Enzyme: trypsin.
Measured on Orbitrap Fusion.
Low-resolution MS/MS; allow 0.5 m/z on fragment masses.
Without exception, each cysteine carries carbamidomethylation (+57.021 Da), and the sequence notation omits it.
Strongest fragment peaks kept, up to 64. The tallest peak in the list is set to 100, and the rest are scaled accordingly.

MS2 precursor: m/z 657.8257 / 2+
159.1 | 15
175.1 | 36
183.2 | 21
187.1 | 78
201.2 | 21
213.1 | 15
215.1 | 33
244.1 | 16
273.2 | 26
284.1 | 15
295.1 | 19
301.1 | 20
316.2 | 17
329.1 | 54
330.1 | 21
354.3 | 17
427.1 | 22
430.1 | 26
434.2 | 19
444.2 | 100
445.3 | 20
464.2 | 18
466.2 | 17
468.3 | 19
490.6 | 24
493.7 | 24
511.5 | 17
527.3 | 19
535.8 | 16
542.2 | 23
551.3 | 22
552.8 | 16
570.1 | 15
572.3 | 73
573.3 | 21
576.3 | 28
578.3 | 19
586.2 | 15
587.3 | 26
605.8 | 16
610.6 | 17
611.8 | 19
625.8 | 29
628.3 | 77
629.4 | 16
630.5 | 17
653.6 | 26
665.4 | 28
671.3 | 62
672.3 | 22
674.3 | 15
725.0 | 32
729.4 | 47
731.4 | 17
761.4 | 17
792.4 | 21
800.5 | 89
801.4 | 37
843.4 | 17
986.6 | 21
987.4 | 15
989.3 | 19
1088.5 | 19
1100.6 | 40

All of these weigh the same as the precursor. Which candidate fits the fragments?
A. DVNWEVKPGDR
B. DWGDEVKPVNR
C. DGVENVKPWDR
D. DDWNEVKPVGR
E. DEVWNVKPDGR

A fits best. Ion types: b and y; matched: 10 for A, 2 for B, 4 for C, 3 for D and 6 for E.

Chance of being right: 99%
Assignments: y1 175.1 | y4 444.2 | y5 572.3 | y6 671.3 | y7 800.5 | y8 986.6 | y9 1100.6 | b2 215.1 | b3 329.1 | a2 187.1 | a3 301.1 | a7 843.4 | imm(W) 159.1 | y4+i 445.3 | y5+i 573.3 | y6+i 672.3 | y7+i 801.4 | y8+i 987.4